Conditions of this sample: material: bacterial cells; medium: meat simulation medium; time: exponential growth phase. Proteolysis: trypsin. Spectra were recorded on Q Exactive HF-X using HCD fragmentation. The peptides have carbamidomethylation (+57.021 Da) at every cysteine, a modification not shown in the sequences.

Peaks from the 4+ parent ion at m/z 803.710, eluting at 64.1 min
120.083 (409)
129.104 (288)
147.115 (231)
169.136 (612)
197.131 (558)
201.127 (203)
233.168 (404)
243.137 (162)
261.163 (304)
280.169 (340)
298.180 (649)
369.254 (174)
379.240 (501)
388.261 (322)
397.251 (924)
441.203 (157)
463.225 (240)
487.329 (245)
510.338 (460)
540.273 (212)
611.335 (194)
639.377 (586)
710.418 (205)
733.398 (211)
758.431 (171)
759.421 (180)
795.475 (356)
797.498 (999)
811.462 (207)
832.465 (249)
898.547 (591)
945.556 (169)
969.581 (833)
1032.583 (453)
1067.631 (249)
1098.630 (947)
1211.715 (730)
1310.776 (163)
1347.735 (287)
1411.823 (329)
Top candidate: KVGMTQIFTAN(deam)GELIPVTVIEATPNVVLQK
How sure: 75%
Close rivals: KVGMTQIFTANGELIPVTVIEATPNVVLQK via the M+1 peak (10%)
Deamidation and a 13C precursor both add about 1 Da.
Neutral mass: 3210.811 Da
Assignments, assuming the first:
797.50	y7
1098.63	y10
397.25	int(PVTV)
969.58	y9
1211.72	y11
298.18	int(PVT)
169.14	int(PV-CO)
898.55	y8
639.38	int(PVTVIE)
197.13	int(PV)
510.34	int(PVTVI)
120.08	imm F
233.17	int(IF-CO)
795.48	y15-H2O++
280.17	int(PVT-H2O)
1411.82	y13
388.26	y3
261.16	int(IF)
129.10	y1-H2O
487.33	y4
147.12	y1
201.13	int(VT)
758.43	b7
1310.78	y12
243.14	int(EL)